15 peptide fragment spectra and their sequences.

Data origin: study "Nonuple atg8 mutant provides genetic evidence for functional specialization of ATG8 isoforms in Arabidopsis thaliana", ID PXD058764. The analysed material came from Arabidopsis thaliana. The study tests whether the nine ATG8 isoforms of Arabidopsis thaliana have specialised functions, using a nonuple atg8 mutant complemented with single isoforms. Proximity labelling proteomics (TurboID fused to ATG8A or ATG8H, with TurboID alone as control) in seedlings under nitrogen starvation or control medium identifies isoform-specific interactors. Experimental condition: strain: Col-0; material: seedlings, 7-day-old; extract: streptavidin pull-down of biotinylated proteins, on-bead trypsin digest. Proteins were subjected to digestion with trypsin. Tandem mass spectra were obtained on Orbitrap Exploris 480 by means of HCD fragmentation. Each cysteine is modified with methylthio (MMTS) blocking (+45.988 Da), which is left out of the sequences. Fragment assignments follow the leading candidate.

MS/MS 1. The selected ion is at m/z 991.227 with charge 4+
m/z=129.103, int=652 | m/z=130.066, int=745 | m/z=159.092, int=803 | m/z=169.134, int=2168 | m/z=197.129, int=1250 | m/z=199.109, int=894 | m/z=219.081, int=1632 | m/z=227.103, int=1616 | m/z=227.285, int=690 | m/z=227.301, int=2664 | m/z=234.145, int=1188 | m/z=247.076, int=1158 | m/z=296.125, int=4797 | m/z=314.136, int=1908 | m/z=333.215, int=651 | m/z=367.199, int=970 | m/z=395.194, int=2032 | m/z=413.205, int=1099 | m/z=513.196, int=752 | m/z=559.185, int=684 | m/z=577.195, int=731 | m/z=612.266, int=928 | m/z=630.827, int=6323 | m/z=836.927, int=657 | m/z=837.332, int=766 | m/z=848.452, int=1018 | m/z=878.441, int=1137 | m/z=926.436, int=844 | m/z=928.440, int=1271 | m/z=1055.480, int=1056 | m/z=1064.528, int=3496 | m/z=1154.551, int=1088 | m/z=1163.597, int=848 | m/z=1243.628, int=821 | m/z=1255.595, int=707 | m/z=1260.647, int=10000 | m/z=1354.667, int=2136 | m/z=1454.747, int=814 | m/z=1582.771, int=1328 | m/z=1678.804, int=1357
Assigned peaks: y1-H2O = 129.103, VP-CO internal = 169.134, VP internal = 197.129, PE-CO internal = 199.109, a2 = 219.081, PE internal = 227.103, y2 = 234.145, b2 = 247.076, PES-H2O internal = 296.125, PES internal = 314.136, y3 = 333.215, VPES internal = 413.205, PGNDE internal = 513.196, b6-H2O = 577.195, PGNDEV internal = 612.266, y12²⁺ = 630.827, y16²⁺ = 836.927, b8 = 837.332, y8 = 848.452, y10 = 1064.528, y11 = 1163.597, y12-NH3 = 1243.628, y12 = 1260.647, b16 = 1678.804
Proposed sequence: DMSSSSIEVSIVEASRPGNDEVPESVPVSESNTNVVSK
Estimated confidence: 0.90
Modifications: none | Backbone bonds with an ion: 10 of 37 | Order taken from the database: D1-M2, S3-E8, V9-R16, P17-V22, P23-V26, S29-E30, S31-V35, S37-K38

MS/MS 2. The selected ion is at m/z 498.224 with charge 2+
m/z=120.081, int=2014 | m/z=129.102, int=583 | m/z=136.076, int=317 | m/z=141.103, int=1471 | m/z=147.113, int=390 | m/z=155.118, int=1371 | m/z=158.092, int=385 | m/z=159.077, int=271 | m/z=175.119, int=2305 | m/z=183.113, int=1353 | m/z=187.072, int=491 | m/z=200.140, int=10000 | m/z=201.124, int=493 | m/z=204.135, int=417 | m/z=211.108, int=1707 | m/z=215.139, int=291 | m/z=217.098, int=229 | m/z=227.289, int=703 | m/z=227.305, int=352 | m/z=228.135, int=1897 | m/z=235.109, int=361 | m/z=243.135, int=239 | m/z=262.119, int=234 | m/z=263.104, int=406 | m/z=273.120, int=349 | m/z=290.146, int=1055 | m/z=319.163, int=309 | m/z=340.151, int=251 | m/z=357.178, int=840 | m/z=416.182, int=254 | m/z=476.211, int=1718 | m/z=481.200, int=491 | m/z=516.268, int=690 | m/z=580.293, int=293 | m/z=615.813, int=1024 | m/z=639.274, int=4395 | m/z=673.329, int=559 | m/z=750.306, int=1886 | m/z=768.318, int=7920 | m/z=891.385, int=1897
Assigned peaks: immonium Y = 136.076, y1-NH3 = 158.092, GE-CO internal = 159.077, y1 = 175.119, GE internal = 187.072, a2 = 200.140, b2-NH3 = 211.108, IE-CO internal = 215.139, b2 = 228.135, IE internal = 243.135, y2-NH3 = 273.120, y2 = 290.146, b3-NH3 = 340.151, b3 = 357.178, y4 = 476.211, y5 = 639.274, y6-H2O = 750.306, y6 = 768.318
Proposed sequence: NIEYGEDR
Estimated confidence: 0.99
Modifications: none | Backbone bonds with an ion: 5 of 7 | Species: Arabidopsis thaliana | Order taken from the database: N1-I2, G5-E6

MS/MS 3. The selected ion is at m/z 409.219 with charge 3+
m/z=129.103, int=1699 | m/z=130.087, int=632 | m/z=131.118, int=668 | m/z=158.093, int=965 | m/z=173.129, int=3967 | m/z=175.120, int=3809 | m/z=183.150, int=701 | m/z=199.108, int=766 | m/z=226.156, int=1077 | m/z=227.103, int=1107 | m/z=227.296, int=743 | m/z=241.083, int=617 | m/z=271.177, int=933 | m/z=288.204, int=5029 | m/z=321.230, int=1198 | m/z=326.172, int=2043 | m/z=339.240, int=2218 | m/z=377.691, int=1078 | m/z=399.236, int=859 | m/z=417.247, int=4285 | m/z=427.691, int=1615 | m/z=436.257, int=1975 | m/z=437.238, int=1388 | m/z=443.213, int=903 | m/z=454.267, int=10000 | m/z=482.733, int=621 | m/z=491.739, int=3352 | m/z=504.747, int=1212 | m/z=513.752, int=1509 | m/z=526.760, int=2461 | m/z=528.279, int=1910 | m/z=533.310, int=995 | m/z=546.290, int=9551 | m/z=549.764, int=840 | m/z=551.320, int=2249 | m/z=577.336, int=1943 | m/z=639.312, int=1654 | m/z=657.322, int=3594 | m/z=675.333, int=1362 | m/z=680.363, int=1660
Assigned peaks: y1-NH3 = 158.093, y1 = 175.120, PE-CO internal = 199.108, b2 = 226.156, PE internal = 227.103, y2-NH3 = 271.177, y2 = 288.204, b3-H2O = 321.230, PID internal = 326.172, b3 = 339.240, y6-H2O²⁺ = 377.691, y3-H2O = 399.236, y3 = 417.247, b4-H2O = 436.257, b4-NH3 = 437.238, b4 = 454.267, y4-H2O = 528.279, b5-H2O = 533.310, y4 = 546.290, b5 = 551.320, y5-H2O = 657.322, y5 = 675.333, b6 = 680.363
Proposed sequence: KPIDPEEELR
Estimated confidence: 0.99
Modifications: none | Backbone bonds with an ion: 8 of 9 | Order taken from the database: K1-P2

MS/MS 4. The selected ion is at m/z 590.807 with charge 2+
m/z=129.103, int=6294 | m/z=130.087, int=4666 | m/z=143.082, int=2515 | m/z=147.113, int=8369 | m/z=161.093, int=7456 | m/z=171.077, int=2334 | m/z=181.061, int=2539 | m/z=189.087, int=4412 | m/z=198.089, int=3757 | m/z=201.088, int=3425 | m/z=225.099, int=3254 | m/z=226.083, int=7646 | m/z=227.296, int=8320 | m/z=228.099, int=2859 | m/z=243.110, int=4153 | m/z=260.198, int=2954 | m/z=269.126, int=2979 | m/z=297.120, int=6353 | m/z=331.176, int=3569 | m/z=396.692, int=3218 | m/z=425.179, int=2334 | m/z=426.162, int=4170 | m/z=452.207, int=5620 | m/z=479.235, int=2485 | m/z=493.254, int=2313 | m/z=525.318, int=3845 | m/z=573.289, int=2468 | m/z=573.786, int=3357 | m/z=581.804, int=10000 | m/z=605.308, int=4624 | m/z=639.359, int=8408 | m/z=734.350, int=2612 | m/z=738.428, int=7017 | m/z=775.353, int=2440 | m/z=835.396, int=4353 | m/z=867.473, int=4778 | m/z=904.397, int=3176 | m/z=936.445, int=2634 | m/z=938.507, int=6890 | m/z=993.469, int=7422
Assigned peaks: y1-H2O = 129.103, y1-NH3 = 130.087, y1 = 147.113, AE internal = 201.088, b2-H2O = 225.099, b2-NH3 = 226.083, b2 = 243.110, y2 = 260.198, b3-NH3 = 297.120, b4-H2O = 425.179, b4-NH3 = 426.162, b8-H2O²⁺ = 452.207, VNHQ internal = 479.235, NHQL internal = 493.254, y4 = 525.318, prec-H2O²⁺ = 581.804, y5 = 639.359, y6 = 738.428, b7-H2O = 775.353, y7 = 867.473, b8-NH3 = 904.397, y8 = 938.507
Proposed sequence: QNAEVNHQLK
Estimated confidence: 0.99
Modifications: none | Backbone bonds with an ion: 7 of 9 | Order taken from the database: Q1-N2, H7-Q8

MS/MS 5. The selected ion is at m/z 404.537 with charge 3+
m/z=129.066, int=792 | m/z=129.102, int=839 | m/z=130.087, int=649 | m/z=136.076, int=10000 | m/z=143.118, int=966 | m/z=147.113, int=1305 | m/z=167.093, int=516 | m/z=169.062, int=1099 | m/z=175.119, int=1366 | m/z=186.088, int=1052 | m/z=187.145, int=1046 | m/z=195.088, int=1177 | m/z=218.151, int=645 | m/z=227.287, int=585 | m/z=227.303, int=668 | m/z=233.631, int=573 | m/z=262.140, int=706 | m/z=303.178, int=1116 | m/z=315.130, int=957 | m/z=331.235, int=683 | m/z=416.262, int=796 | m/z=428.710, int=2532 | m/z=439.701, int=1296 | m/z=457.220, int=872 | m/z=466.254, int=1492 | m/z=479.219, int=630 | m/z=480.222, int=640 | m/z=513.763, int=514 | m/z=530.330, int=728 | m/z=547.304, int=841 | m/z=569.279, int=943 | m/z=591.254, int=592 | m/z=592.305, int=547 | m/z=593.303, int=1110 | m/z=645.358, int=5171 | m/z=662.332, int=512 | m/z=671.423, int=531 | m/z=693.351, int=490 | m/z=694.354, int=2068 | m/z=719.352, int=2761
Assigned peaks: b2-NH3 = 169.062, y1 = 175.119, b2 = 186.088, y2 = 303.178, y3 = 416.262, y7²⁺ = 428.710, y8²⁺ = 457.220, y9²⁺ = 513.763, y4 = 547.304, y10-NH3²⁺ = 569.279, y5 = 662.332, y6 = 719.352
Proposed sequence: GQLGHGDMIQR
Estimated confidence: 0.99
Modifications: none | Backbone bonds with an ion: 9 of 10 | Order taken from the database: G1-Q2

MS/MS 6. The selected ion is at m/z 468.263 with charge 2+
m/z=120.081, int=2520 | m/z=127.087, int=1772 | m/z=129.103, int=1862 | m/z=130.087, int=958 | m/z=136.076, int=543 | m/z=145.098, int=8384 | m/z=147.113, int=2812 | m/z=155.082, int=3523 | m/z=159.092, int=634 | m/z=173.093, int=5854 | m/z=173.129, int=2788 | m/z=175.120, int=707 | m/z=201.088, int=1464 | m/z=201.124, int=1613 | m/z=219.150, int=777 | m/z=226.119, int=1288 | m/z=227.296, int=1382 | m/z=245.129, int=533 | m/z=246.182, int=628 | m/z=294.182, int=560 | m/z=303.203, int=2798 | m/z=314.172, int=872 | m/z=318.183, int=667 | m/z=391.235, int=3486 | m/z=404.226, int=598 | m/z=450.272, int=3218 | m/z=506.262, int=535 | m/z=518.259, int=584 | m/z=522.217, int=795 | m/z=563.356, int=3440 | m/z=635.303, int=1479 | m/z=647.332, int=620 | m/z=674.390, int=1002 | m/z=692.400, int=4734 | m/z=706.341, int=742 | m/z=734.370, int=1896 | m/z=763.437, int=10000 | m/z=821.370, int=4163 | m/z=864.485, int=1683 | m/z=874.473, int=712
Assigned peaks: immonium F = 120.081, y1-H2O = 129.103, y1-NH3 = 130.087, a2 = 145.098, y1 = 147.113, b2-H2O = 155.082, b2 = 173.093, AE internal = 201.088, b3-H2O = 226.119, y2 = 246.182, y3 = 303.203, AEL internal = 314.172, LFG internal = 318.183, y4 = 450.272, y5 = 563.356, y6-H2O = 674.390, y6 = 692.400, y7 = 763.437, y8 = 864.485
Proposed sequence: ATAELFGVK
Estimated confidence: 0.99
Modifications: none | Backbone bonds with an ion: 8 of 8 | Order taken from the database: none

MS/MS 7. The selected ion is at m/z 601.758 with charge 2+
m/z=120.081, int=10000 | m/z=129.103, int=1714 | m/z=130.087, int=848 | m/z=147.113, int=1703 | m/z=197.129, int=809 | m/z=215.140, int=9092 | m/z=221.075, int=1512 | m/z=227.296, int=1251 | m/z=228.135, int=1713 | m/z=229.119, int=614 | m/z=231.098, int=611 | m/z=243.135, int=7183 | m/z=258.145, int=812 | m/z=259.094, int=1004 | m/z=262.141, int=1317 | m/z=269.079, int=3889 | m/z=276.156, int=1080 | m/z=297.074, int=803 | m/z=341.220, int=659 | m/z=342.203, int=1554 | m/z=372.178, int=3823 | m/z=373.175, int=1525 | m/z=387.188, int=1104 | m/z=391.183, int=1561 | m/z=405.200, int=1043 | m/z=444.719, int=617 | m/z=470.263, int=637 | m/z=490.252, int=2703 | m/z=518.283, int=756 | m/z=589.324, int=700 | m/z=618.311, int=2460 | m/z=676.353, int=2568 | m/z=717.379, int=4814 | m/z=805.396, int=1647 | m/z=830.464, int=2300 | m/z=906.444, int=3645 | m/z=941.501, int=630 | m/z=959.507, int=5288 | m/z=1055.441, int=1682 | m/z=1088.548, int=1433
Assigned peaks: immonium F = 120.081, y1-H2O = 129.103, y1-NH3 = 130.087, y1 = 147.113, y2-H2O = 258.145, a2 = 269.079, y2 = 276.156, b2 = 297.074, IEE internal = 372.178, y3-H2O = 387.188, y3 = 405.200, y8-H2O²⁺ = 444.719, y4 = 518.283, y5 = 589.324, y6 = 676.353, y7 = 805.396, y8 = 906.444, y9 = 1055.441
Proposed sequence: FCTESAIEEK
Estimated confidence: 0.99
Modifications: only the fixed ones | Backbone bonds with an ion: 9 of 9 | Order taken from the database: none

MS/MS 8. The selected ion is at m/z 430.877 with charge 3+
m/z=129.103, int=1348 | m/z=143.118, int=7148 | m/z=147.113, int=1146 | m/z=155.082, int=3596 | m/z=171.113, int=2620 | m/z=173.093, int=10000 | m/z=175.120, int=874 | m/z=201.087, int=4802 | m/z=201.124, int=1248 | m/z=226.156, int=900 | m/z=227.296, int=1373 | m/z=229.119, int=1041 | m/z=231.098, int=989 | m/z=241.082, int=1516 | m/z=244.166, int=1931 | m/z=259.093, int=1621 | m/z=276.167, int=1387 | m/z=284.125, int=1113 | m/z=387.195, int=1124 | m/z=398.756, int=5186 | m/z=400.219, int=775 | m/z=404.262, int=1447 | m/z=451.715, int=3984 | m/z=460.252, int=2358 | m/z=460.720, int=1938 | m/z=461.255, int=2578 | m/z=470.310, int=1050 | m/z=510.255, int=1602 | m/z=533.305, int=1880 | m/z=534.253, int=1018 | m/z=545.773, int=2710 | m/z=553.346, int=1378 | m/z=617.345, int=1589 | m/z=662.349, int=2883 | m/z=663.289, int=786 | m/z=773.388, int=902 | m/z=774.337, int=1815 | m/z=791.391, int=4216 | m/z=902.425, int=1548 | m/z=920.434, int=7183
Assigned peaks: y1-H2O = 129.103, AV-CO internal = 143.118, y1 = 147.113, AV internal = 171.113, a2 = 173.093, b2 = 201.087, VE-CO internal = 201.124, VE internal = 229.119, ET internal = 231.098, EE-H2O internal = 241.082, EE internal = 259.093, y6-H2O²⁺ = 387.195, y3 = 404.262, y7-H2O²⁺ = 451.715, y7²⁺ = 460.720, y8²⁺ = 510.255, y4 = 533.305, y9²⁺ = 545.773, y5 = 662.349, y6 = 791.391, y7-H2O = 902.425, y7 = 920.434
Proposed sequence: AEAVEEEETRK
Estimated confidence: 0.99
Modifications: none | Backbone bonds with an ion: 8 of 10 | Order taken from the database: A1-E2, T9-R10

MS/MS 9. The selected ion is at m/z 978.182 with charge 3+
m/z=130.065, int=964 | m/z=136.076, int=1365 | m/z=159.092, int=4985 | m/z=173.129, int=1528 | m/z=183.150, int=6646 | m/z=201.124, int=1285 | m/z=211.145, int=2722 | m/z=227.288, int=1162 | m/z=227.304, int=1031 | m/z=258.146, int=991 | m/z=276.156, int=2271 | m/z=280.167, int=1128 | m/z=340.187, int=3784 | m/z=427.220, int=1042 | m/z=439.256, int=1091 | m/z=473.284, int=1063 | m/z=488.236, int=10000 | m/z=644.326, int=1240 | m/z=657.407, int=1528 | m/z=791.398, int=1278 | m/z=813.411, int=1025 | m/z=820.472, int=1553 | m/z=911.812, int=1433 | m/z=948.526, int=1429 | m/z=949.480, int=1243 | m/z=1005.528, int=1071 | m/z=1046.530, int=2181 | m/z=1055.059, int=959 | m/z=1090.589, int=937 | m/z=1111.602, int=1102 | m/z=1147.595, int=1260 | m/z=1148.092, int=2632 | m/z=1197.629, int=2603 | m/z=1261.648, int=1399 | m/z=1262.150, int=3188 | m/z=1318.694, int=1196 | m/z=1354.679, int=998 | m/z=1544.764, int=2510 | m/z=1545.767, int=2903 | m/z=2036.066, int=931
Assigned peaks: a2 = 173.129, b2 = 201.124, y2-H2O = 258.146, y2 = 276.156, b3-H2O = 280.167, PIE internal = 340.187, SPIE internal = 427.220, PIEV internal = 439.256, y4 = 488.236, y6 = 644.326, y7 = 791.398, y22²⁺ = 1147.595, y22²⁺ iso1 = 1148.092, y24²⁺ = 1261.648, y24²⁺ iso1 = 1262.150, y15 = 1544.764, y15 iso1 = 1545.767
Proposed sequence: ISPIEVDAVLLTHPDVSQGVAFGVPDEK
Estimated confidence: 0.90
Modifications: none | Backbone bonds with an ion: 8 of 27 | Order taken from the database: I1-S2, P3-I4, E5-V6, D7-H13, P14-A21, G23-V24, P25-D26, E27-K28

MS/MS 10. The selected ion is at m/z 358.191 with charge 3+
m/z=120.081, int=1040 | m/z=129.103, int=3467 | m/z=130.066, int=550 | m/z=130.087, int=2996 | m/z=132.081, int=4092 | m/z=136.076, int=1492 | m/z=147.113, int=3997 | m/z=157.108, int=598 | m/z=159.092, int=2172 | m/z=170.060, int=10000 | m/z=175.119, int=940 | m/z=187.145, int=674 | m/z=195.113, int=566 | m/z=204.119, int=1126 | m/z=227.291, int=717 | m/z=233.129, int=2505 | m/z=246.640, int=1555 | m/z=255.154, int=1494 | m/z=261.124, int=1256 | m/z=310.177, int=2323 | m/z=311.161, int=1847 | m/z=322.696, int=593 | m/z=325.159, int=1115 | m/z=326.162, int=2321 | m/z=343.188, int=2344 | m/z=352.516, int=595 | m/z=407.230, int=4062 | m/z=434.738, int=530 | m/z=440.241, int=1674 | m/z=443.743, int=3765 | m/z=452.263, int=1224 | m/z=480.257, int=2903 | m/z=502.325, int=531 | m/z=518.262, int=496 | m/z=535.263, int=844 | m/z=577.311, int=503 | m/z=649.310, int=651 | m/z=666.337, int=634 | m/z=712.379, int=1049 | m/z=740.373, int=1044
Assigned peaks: y1-H2O = 129.103, y1-NH3 = 130.087, immonium Y = 136.076, y1 = 147.113, immonium W = 159.092, PP internal = 195.113, y3²⁺ = 204.119, PY-CO internal = 233.129, PY internal = 261.124, y2 = 310.177, b5-NH3²⁺ = 325.159, b2-NH3 = 326.162, b2 = 343.188, prec-NH3³⁺ = 352.516, y3 = 407.230, y7-H2O²⁺ = 434.738, b3 = 440.241, y7²⁺ = 443.743, RPPE internal = 480.257, y4-H2O = 518.262, b5-NH3 = 649.310, b5 = 666.337
Proposed sequence: WRPPEPYK
Estimated confidence: 0.99
Modifications: none | Backbone bonds with an ion: 6 of 7 | Order taken from the database: P4-E5

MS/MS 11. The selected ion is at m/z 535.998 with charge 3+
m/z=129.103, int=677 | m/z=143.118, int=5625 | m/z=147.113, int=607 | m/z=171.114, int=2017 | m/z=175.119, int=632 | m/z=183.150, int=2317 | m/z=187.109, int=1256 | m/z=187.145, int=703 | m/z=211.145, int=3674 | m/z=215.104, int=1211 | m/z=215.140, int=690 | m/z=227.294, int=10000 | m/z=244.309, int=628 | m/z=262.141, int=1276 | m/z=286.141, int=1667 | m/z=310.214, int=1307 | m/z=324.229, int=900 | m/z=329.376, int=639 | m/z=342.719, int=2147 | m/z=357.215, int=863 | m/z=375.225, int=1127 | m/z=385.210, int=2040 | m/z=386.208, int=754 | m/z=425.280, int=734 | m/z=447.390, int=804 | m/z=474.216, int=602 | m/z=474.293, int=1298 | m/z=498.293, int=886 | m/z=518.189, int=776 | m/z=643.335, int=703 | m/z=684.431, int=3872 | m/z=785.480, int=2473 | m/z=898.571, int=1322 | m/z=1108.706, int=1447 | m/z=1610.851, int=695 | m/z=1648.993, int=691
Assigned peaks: y1-H2O = 129.103, a2 = 143.118, y1 = 147.113, b2 = 171.114, IP-CO internal = 183.150, VD-CO internal = 187.109, LT-CO internal = 187.145, IP internal = 211.145, VD internal = 215.104, LT internal = 215.140, y2 = 262.141, b3 = 286.141, VIP internal = 310.214, IPL internal = 324.229, y6²⁺ = 342.719, y3-H2O = 357.215, y3 = 375.225, b4 = 385.210, PLLT internal = 425.280, y4 = 474.293, b5 = 498.293, y6 = 684.431, y7 = 785.480, y8 = 898.571, y10 = 1108.706
Proposed sequence: AVDVIPLLTPIVLDK
Estimated confidence: 0.99
Modifications: none | Backbone bonds with an ion: 11 of 14 | Order taken from the database: A1-V2, P6-L7, P10-I11

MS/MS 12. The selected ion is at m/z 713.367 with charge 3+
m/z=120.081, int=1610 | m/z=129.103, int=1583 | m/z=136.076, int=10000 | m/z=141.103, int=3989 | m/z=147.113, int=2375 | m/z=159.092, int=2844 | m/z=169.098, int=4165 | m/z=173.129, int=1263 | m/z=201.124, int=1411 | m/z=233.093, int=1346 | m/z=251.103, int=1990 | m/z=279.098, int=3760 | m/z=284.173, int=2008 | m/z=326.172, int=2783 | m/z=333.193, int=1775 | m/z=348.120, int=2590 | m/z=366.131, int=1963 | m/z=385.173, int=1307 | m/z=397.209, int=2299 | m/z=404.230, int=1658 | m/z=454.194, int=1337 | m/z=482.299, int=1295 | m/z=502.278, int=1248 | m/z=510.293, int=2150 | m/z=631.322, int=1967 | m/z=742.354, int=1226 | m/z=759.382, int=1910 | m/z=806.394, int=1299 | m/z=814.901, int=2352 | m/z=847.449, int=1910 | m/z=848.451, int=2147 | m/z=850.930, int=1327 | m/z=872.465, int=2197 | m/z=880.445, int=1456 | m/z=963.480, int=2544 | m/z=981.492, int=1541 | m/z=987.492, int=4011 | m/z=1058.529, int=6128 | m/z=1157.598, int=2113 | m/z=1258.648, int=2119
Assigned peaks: immonium F = 120.081, y1-H2O = 129.103, a2 = 141.103, y1 = 147.113, b2 = 169.098, TV-CO internal = 173.129, TV internal = 201.124, y2 = 284.173, PLD internal = 326.172, b4 = 397.209, a5 = 482.299, y4 = 502.278, b5 = 510.293, y5 = 631.322, y6-NH3 = 742.354, y6 = 759.382, y15-NH3²⁺ = 806.394, y15²⁺ = 814.901, y7 = 872.465, b9 = 880.445, b10-H2O = 963.480, b10 = 981.492, y8 = 987.492, y9 = 1058.529, y10 = 1157.598, y11 = 1258.648
Proposed sequence: APLDLPDSATVADLQEAFHK
Estimated confidence: 0.99
Modifications: none | Backbone bonds with an ion: 13 of 19 | Order taken from the database: A1-P2, L3-D4, P6-A9, A17-F18

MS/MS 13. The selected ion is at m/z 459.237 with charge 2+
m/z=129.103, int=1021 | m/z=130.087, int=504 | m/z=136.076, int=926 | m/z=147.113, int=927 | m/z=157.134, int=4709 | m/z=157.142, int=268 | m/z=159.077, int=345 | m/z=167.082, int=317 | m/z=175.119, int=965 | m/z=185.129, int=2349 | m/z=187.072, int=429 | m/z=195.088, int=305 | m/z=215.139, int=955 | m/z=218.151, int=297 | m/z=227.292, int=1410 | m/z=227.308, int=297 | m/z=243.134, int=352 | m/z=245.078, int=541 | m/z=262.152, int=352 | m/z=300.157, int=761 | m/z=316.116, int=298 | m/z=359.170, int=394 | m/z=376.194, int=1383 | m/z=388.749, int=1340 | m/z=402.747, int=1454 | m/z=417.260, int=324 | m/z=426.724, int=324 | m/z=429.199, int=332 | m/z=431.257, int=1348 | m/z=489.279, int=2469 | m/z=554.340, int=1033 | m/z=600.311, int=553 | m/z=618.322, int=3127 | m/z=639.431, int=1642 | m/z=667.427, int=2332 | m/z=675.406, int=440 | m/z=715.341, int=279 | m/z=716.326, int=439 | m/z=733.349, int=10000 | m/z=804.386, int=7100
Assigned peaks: a2 = 157.134, AD-CO internal = 159.077, y1 = 175.119, b2 = 185.129, AD internal = 187.072, EI-CO internal = 215.139, EI internal = 243.134, DE internal = 245.078, y2 = 262.152, b3 = 300.157, ADE internal = 316.116, y3-NH3 = 359.170, y3 = 376.194, b4 = 429.199, y4 = 489.279, y5-H2O = 600.311, y5 = 618.322, y6-H2O = 715.341, y6-NH3 = 716.326, y6 = 733.349, y7 = 804.386
Proposed sequence: LADEINSR
Estimated confidence: 0.99
Modifications: none | Backbone bonds with an ion: 7 of 7 | Order taken from the database: none

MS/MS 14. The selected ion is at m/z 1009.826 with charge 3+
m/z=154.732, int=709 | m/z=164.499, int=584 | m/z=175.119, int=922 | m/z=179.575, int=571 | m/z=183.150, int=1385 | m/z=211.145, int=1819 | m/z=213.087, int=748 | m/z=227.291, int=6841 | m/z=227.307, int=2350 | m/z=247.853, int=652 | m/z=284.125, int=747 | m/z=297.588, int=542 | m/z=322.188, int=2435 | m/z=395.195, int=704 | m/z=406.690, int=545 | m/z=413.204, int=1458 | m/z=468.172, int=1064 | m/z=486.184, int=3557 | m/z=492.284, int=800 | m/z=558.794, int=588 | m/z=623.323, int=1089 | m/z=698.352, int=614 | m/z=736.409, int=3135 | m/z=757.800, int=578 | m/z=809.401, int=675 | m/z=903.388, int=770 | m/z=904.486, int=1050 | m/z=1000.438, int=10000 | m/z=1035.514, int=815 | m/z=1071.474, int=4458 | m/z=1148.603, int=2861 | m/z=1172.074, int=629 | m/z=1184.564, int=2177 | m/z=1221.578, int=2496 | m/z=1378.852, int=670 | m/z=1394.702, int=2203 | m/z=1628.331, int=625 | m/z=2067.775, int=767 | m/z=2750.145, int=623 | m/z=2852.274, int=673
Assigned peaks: y1 = 175.119, PL-CO internal = 183.150, PL internal = 211.145, b2 = 213.087, PAD internal = 284.125, y2 = 322.188, b4-H2O = 395.195, b4 = 413.204, PADSD internal = 486.184, PLSPP internal = 492.284, PPPTVM internal = 623.323, y7 = 903.388, b9 = 904.486, y8 = 1000.438, b10 = 1035.514, y9 = 1071.474, b11 = 1148.603, y10 = 1184.564, y12 = 1394.702
Proposed sequence: DPLSPPPTVMIPADSDPLLAPSSYEDFR
Estimated confidence: 0.90
Modifications: none | Backbone bonds with an ion: 12 of 27 | Species: Arabidopsis thaliana | Order taken from the database: D1-P2, L3-S4, P5-V9, P12-D16, P17-L18, S22-D26

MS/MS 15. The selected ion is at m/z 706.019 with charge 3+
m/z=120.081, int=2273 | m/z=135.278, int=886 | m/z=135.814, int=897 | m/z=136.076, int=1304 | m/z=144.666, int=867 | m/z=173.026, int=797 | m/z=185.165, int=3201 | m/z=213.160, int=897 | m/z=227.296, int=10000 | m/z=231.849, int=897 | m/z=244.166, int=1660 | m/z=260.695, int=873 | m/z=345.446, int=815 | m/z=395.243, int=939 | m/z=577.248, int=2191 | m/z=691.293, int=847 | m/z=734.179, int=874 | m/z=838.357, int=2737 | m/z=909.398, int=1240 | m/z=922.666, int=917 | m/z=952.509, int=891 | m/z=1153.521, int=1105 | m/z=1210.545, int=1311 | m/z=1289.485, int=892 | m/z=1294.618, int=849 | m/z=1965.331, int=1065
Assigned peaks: immonium F = 120.081, immonium Y = 136.076, a2 = 185.165, b2 = 213.160, y2 = 244.166, y5 = 577.248, y6 = 691.293, y7 = 838.357, y8 = 909.398, y10 = 1153.521, y11 = 1210.545
Proposed sequence: LVYGLFNVGPFAFNPSCPK
Estimated confidence: 0.90
Modifications: only the fixed ones | Backbone bonds with an ion: 8 of 18 | Order taken from the database: L1-V2, Y3-V8, P10-F11, P15-C17, P18-K19